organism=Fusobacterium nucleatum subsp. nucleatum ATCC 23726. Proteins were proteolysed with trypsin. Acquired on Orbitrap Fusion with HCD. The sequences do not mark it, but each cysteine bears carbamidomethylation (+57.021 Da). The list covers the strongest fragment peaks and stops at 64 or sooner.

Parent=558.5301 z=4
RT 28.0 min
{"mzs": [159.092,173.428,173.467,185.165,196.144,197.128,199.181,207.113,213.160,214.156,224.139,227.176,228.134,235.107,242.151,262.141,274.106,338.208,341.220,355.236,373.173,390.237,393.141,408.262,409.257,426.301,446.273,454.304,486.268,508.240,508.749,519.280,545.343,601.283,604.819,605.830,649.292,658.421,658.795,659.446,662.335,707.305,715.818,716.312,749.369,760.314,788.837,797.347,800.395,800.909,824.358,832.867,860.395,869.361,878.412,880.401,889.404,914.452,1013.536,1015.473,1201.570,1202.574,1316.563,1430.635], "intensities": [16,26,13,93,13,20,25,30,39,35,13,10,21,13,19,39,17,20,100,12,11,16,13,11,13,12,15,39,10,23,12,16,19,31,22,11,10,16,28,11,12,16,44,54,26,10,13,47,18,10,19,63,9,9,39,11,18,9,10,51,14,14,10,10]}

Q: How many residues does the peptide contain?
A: It contains 18 residues.

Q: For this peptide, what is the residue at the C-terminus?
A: K = lysine.

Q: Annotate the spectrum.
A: 262.141 [y2 +DK]; 390.237 [y3 +K]; 519.280 [y4 +E]; 749.369 [y6 +TE]; 878.412 [y7 +E]; 1015.473 [y8 +H]; 508.240 [y8^2]; 601.283 [y9^2 +W]; 658.795 [y10^2 +D]; 1430.635 [y11 +N]; 715.818 [y11^2]; 797.347 [y12^2 +Y]; 832.867 [y13^2 +A]; 889.404 [y14^2 +I]; 213.160 [b2 +LV]; 341.220 [b3 +Q]; 454.304 [b4 +L]; 860.395 [y7-18]; 707.305 [y11-17^2]; 788.837 [y12-17^2]; 824.358 [y13-17^2]; 880.401 [y14-18^2]; 1013.536 [b9-17]; 185.165 [a2]; 199.181 [internal LI-28]; 207.113 [internal AY-28]; 214.156 [internal QL-28]; 227.176 [internal LI]; 228.134 [internal VQ]; 235.107 [internal AY]; 242.151 [internal QL]; 355.236 [internal QLI]; 373.173 [internal EKD]; 393.141 [internal YND]; 159.092 [imm. W]

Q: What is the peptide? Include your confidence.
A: LVQLIAYNDWHETEEKDK
Confidence in the match: very high

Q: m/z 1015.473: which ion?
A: The ion y8 accounts for m/z 1015.473: the last 8 residues (HETEEKDK), charge 1+.

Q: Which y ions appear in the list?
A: y2, y3, y4, y6, y7, y8, y9, y10, y11, y12, y13 and y14.